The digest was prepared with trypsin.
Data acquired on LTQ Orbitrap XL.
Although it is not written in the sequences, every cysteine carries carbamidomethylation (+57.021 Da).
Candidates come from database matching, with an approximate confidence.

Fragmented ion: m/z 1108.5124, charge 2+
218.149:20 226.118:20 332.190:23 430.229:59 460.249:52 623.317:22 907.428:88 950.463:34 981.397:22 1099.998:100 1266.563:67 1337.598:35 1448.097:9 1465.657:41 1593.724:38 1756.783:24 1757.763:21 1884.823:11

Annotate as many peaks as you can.
218.149 = y2, 332.190 = y3, 460.249 = y5, 623.317 = y6, 950.463 = y9, 907.428 = y16++, 981.397 = b9, 1266.563 = b11, 1337.598 = b12, 1465.657 = b13, 1593.724 = b14, 1756.783 = b15, 1884.823 = b17, 1099.998 = precursor-NH3++

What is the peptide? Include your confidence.
GVMDGSYRDWVAQQYGANKA [90%]